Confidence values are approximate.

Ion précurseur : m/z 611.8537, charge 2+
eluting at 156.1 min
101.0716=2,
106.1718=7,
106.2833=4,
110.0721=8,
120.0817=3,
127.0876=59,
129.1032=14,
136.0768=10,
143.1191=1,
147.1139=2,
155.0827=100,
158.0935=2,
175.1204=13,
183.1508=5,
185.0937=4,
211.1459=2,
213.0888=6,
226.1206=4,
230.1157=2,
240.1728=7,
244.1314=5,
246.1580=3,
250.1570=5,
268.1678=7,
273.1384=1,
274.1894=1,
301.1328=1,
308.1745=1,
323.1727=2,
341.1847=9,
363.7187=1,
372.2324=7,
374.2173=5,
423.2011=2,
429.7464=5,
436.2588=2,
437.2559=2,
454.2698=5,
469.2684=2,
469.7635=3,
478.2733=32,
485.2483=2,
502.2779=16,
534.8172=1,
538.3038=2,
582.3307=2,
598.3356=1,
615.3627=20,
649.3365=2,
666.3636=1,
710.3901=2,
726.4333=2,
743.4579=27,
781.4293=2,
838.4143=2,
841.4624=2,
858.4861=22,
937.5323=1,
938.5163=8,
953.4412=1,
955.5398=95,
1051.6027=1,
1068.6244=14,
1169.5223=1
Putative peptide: GPLPDKLQQAR
Reliability: confident
PTMs: none | Chemical formula: C53H91N17O16 | Monoisotopic mass: 1221.6830 Da | Error: +8.1 ppm | Explained intensity: 86% | Bond coverage: 9 of 10 | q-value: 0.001 | Termini: one end was not made by the enzyme
Ion assignments: 101.0716 [immonium Q] | 127.0876 [a2] | 155.0827 [b2] | 158.0935 [y1-NH3] | 175.1204 [y1] | 183.1508 [internal PL-CO] | 185.0937 [internal PD-CO] | 211.1459 [internal PL] | 213.0888 [internal PD] | 240.1728 [a3] | 244.1314 [internal DK] | 246.1580 [y2] | 250.1570 [b3-H2O] | 268.1678 [b3] | 341.1847 [internal PDK] | 363.7187 [y6-NH3²⁺] | 372.2324 [y6²⁺] | 374.2173 [y3] | 429.7464 [y7²⁺] | 454.2698 [internal LPDK] | 469.2684 [y8-H2O²⁺] | 469.7635 [y8-NH3²⁺] | 478.2733 [y8²⁺] | 485.2483 [y4-NH3] | 502.2779 [y4] | 534.8172 [y9²⁺] | 582.3307 [internal PDKLQ] | 598.3356 [y5-NH3] | 615.3627 [y5] | 710.3901 [internal PDKLQQ] | 726.4333 [y6-NH3] | 743.4579 [y6] | 841.4624 [y7-NH3] | 858.4861 [y7] | 937.5323 [y8-H2O] | 938.5163 [y8-NH3] | 955.5398 [y8] | 1051.6027 [y9-NH3] | 1068.6244 [y9]

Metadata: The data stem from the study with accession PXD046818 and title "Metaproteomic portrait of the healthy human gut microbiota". Proteins were digested with trypsin. The fragmentation method was HCD, and the measurements were made on orbitrap.